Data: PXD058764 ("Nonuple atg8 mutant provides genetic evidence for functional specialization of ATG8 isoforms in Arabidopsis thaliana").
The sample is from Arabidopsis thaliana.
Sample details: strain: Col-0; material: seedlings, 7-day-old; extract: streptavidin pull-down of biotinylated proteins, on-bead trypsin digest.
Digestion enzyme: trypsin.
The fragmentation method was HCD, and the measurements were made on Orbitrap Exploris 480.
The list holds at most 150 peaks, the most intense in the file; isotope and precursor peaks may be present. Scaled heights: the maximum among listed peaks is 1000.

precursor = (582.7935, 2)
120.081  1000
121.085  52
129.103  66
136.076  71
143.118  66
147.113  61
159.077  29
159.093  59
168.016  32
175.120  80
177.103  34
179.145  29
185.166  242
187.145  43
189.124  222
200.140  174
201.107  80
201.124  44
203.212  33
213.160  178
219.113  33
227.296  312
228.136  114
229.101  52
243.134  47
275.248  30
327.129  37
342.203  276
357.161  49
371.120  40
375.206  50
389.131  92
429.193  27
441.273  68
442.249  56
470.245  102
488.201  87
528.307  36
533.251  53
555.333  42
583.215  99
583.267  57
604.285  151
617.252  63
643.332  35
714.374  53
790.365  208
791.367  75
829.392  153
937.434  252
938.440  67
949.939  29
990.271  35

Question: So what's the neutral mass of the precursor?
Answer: Take the m/z, subtract 1.00728, multiply what remains by 2, and you get 1163.572 Da.

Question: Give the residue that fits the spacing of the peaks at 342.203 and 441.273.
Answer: The distance between the peaks is 99.070, which fits the residue mass of valine (V), 99.068.

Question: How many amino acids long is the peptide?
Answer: Number of residues: 11.

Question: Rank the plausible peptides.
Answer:
  VLEVSDADFAV [secure, 99%]

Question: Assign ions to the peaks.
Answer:
* 120.08 = immonium F
* 121.09 = immonium F 13C
* 185.17 = a2
* 189.12 = y2
* 213.16 = b2
* 219.11 = FA internal
* 243.13 = LE internal
* 342.20 = b3
* 389.13 = SDAD internal
* 441.27 = b4
* 528.31 = b5
* 643.33 = b6
* 714.37 = b7
* 829.39 = b8